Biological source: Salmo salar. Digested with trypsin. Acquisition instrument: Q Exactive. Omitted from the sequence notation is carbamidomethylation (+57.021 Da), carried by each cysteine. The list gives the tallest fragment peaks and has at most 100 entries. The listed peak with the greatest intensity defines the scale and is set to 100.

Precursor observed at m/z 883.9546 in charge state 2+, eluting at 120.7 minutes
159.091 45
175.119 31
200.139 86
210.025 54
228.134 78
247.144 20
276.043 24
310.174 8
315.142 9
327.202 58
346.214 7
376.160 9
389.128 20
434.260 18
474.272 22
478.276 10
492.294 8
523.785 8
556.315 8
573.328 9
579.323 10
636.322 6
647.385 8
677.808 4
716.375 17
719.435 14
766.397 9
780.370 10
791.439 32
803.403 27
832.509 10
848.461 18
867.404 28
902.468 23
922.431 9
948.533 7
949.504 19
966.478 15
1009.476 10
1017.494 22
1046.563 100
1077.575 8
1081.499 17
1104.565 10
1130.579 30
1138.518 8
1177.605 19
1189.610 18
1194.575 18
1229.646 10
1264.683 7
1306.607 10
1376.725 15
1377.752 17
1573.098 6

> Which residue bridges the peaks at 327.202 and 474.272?
Gap of 147.070 observed, consistent with residue mass 147.068 for phenylalanine (F).

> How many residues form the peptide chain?
A total of 16 residues.

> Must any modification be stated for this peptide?
Affirmative: oxidation on M12.

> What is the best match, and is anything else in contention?
NIVFVIDVSGSM[+15.9949]WGVK
Chance of being right: 0.90
Alternatives: none found

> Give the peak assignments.
159.091  Imm-W
200.139  a2
228.134  b2
310.174  b3-NH3
327.202  b3
346.214  int VFV
474.272  b4
556.315  b5-NH3
636.322  y5
716.375  y7-CH4SO
780.370  y7
803.403  y8-CH4SO
867.404  y8
902.468  y9-CH4SO
966.478  y9
1017.494  y10-CH4SO
1081.499  y10
1130.579  y11-CH4SO
1194.575  y11
1229.646  y12-CH4SO
1376.725  y13-CH4SO

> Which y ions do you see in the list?
y5, y7, y8, y9, y10 and y11.

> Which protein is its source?
Inter-alpha-trypsin inhibitor heavy chain H2 (LOC106609267, A0A1S3SG78), residues 301 to 316; it is shared, with other genes numbering 1.

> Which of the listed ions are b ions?
b2, b3 and b4.

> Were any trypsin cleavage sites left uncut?
Zero.